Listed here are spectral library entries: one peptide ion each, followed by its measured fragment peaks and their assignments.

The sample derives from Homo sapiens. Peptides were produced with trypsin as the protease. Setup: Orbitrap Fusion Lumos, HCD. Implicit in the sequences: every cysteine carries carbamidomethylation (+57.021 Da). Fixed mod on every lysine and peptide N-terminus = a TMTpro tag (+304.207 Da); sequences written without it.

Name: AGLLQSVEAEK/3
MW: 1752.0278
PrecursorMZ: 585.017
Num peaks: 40
159.1129 117 int(SV-CO)
178.4040 126
178.4106 346
187.1077 48 int(SV)
198.0872 211
229.1182 58 int(VE)
230.1701 64
242.1499 64 int(LQ)
281.6797 64 y2-H2O 2+
305.2145 60 tag ion
311.1713 80
316.1504 48 int(SVE)
330.2244 151
376.2518 57 b1
394.2535 65
428.7643 400
433.2734 128 b2
437.7697 150
451.3202 539 y1
478.2985 51
518.3624 92 a3
522.3034 109
533.3259 52
546.3572 999 b3
562.3526 77 y2-H2O
580.3626 421 y2
646.4098 66
651.3998 469 y3
658.4382 52
659.4413 828 b4
750.4131 51
762.4310 113 y4-H2O
780.4418 479 y4
787.4992 229 b5
856.5209 418 b6-H2O
874.5310 190 b6
879.5105 70 y5
966.5416 77 y6
1008.5114 72
1014.5297 59
Chance of being right: 99%

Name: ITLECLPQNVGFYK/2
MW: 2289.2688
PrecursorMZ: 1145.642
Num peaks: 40
178.4079 549
230.1698 189
233.1798 77
305.2142 230 tag ion
340.1614 126 int(PQN)
388.2881 69
390.3037 271 a1
418.2988 718 b1
439.2298 91 int(PQNV)
451.3202 535 y1
519.3467 360 b2
604.4362 75 a3
614.3839 454 y2
614.4203 65 b3-H2O
632.4307 280 b3
733.4789 63 a4
761.4711 505 b4
818.4738 769 y4
830.4951 170
893.5087 176 a5
917.5422 232 y5
921.5043 847 b5
943.5789 242
1006.5934 198 a6
1031.5842 218 y6
1034.5880 849 b6
1137.6332 125
1239.6753 86 y8-NH3
1256.6969 999 y8
1369.7816 99 y9
1370.7848 112 y9 isotope
1373.7418 123 b9
1374.7445 147 b9 isotope
1418.7615 76
1472.8113 109 b10
1473.8129 158 b10 isotope
1529.8176 102
1530.8224 150
1659.8582 82
1873.9897 91
Chance of being right: 99%

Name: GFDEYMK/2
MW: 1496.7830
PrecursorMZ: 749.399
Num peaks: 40
178.4043 444
178.4110 815
230.1699 317
232.1764 72
233.1798 193
305.2141 200 tag ion
362.2358 125 b1
388.2878 81
451.3199 464 y1
481.3088 88 a2
509.3049 85 b2
582.3603 243 y2
624.3314 413 b3
729.3929 73
740.8953 89
745.4242 166 y3
746.4273 185
753.3740 253 b4
754.3774 276
874.4669 195 y4
875.4692 260
889.4461 87
916.4371 161 b5
917.4402 381
989.4928 68 y5
990.4955 129
1047.4772 101 b6
1048.4803 321
1066.4907 78
1194.5848 200
1266.6212 78
1269.6274 202
1320.6389 129
1324.6545 79
1336.6643 215
1337.6582 884
1338.6559 999
1341.6658 525
1342.6687 678
1343.6732 959
Chance of being right: 99%